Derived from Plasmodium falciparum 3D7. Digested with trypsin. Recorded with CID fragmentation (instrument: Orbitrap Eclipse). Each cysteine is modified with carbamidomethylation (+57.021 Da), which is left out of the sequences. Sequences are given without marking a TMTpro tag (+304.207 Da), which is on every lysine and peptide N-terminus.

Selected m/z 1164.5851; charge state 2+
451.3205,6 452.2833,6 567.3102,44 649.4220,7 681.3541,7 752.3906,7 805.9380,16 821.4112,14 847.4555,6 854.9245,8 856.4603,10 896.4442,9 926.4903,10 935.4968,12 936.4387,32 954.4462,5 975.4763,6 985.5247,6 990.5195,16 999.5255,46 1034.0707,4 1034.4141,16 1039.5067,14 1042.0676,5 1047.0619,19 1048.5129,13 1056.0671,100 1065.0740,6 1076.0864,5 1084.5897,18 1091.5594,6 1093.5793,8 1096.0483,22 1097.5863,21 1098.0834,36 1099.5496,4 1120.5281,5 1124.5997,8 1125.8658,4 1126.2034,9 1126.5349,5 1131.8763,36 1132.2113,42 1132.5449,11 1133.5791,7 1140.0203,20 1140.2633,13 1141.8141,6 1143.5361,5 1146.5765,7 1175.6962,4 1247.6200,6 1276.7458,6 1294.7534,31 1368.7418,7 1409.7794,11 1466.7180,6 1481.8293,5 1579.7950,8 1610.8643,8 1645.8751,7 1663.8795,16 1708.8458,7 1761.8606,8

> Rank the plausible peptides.
1. FDNAS[Phospho]DKLETGTQLT: confident, 99%

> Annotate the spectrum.
1294.75 is y9+ | 1409.78 is y10+ | 1761.86 is y13+ | 452.28 is b1+ | 567.31 is b2+ | 681.35 is b3+ | 752.39 is b4+ | 1034.41 is b6+ | 1466.72 is b7+ | 1579.80 is b8+ | 1708.85 is b9+ | 854.92 is b9++ | 1048.51 is b13++ | 1276.75 is y9-H2O+ | 1663.88 is y13-H3PO4+ | 821.41 is b5-H3PO4+ | 936.44 is b6-H3PO4+ | 1368.74 is b7-H3PO4+ | 1481.83 is b8-H3PO4+ | 1610.86 is b9-H3PO4+ | 805.94 is b9-H3PO4++ | 856.46 is b10-H3PO4++ | 896.44 is b10-H2O++ | 935.50 is b12-H3PO4++ | 975.48 is b12-H2O++ | 999.53 is b13-H3PO4++ | 1039.51 is b13-H2O++ | 1056.07 is b14-H3PO4++ | 1096.05 is b14-H2O++

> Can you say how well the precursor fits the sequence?
Error in ppm: +0.6 (calculated m/z 1164.5844).

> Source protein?
Glideosome-associated protein 45 (GAP45, Q8I5I8), residues 112 to 126.

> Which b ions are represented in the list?
b1, b2, b3, b4, b6, b7, b8, b9 and b13.

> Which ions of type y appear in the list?
y9, y10 and y13.